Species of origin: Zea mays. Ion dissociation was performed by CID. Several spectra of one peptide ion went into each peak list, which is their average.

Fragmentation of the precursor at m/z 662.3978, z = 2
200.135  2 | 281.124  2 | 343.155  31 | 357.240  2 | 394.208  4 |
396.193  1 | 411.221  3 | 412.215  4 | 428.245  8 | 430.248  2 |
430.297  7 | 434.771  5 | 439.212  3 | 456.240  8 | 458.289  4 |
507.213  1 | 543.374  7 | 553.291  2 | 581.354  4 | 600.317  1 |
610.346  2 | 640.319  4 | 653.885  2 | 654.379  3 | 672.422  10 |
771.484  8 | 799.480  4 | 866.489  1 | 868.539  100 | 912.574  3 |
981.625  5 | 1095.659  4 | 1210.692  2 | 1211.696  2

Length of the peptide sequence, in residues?
Residue count: 12.

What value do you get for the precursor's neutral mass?
Mass (neutral) 1322.781 Da, computed as (m/z − 1.00728) × 2.

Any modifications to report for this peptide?
No, nothing to report.

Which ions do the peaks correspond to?
ion	m/z
y4	430.297
y5	543.374
y6	672.422
y7	771.484
y8	868.539
y8^2+	434.771
y9	981.625
y10	1095.659
y11	1210.692
b3	343.155
b4	456.240
b5	553.291
b4-NH3	439.212
a4	428.245
prec-NH3^2+	653.885
prec-NH3^2+ M+1	654.379
y11 M+1	1211.696

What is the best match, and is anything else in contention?
LDNLPVEIGLLK (confidence 99%)

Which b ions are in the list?
b3, b4 and b5.

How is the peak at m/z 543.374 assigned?
Identity of m/z 543.374: y5 - the last 5 residues (IGLLK), charge 1+.

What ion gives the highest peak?
You are looking at y8 at m/z 868.539, which corresponds to the last 8 residues (PVEIGLLK), charge 1+.

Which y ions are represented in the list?
y4, y5, y6, y7, y8, y9, y10 and y11.